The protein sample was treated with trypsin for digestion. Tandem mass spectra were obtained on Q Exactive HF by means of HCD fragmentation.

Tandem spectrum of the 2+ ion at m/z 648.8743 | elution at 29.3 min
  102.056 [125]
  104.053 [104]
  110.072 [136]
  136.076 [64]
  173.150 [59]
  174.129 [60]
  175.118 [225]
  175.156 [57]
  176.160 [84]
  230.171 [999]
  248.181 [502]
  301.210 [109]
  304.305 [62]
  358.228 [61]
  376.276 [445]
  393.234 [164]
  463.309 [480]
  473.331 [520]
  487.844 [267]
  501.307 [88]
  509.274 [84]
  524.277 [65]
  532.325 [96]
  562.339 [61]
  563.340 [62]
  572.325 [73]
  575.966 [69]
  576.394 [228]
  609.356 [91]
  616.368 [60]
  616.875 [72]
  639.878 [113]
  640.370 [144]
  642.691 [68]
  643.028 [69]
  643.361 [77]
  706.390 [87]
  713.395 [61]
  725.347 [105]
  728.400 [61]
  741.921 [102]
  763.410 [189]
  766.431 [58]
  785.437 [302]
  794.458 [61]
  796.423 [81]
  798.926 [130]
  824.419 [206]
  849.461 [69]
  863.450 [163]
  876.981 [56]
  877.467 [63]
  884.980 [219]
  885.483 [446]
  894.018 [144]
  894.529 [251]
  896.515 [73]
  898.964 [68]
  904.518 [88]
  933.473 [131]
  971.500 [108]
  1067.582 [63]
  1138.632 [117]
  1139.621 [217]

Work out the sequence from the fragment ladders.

The neutral mass calculated from the precursor m/z 648.8743 and charge 2+ is 1295.734 Da.

y series, read from the C-terminus, starting from water plus a proton (19.018):
y1 376.276: +357.258 = K(+229.16)
y2 473.331: +97.055 = P
y 904.518: +431.187 = a gap of unknown composition
Between the last y ion and the whole peptide (MH+): 392.22 = Y with the terminal +229.16

Series: b; read from: N-terminus; start: a proton (1.007):
b1 393.234: +392.227 = Y with the terminal +229.16
b2 524.277: +131.043 = M
b4 725.347: +201.070 = possibly N + S (order not shown)
b5 824.419: +99.072 = V
What remains between the final b ion and the whole peptide (MH+, less water)? 454.31 = possibly K(+229.16) + P (order not shown)

These singly charged ions give only part of the sequence: (tmt)-YM<gap 201.070>VPK(tmt).

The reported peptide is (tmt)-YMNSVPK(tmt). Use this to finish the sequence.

Gap 201.070 -> NS (201.075)
Peptide mass: 1295.731 Da (calculated).

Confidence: very high
Fragment matches: 376.28 (y1), 473.33 (y2), 904.52 (y6), 393.23 (b1), 524.28 (b2), 725.35 (b4), 824.42 (b5), 796.42 (a5), 639.88 (parent-H2O²⁺), 640.37 (parent-NH3²⁺), 104.05 (immonium M), 136.08 (immonium Y), 230.17 (whole tag)